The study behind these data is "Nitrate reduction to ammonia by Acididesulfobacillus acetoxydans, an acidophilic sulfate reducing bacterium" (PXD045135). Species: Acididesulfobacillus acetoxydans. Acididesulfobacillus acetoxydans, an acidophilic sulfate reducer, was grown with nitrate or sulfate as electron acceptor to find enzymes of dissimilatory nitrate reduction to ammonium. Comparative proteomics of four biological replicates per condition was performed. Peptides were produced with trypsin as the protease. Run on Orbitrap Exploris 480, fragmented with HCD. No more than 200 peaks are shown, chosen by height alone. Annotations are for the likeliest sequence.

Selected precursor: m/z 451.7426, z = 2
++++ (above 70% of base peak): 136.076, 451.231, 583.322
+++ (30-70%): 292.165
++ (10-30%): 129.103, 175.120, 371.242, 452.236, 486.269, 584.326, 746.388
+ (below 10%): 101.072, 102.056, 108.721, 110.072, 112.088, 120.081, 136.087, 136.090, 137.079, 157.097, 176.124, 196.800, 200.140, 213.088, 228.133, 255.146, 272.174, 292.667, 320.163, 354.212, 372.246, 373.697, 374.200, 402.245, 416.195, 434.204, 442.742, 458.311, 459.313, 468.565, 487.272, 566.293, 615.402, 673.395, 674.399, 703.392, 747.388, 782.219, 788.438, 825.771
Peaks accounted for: 112.088 [imm(R-NH3)]; 129.103 [a2]; 136.076 [imm(Y)]; 137.079 [imm(Y) isotope]; 157.097 [b2]; 175.120 [y1]; 176.124 [y1 isotope]; 213.088 [int PD]; 255.146 [y2-NH3]; 272.174 [y2]; 292.165 [y5++]; 292.667 [y5++ isotope]; 320.163 [b3]; 354.212 [y3-NH3]; 371.242 [y3]; 372.246 [y3 isotope]; 373.697 [y6++]; 374.200 [y6++ isotope]; 486.269 [y4]; 487.272 [y4 isotope]; 566.293 [y5-NH3]; 583.322 [y5]; 584.326 [y5 isotope]; 746.388 [y6]; 747.388 [y6 isotope]
Hits: {"GVYPDVPR": 0.99}
Molecular formula: C41H63N11O12; Error: +5.4 ppm; Explained intensity: 70%; Bond coverage: 6 of 7; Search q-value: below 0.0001; Protein match: Aspartokinase (DEACI_0976, A0A8S0X0D5); Precursor neutral mass: 901.471 Da; Order not shown by the fragments: G1-V2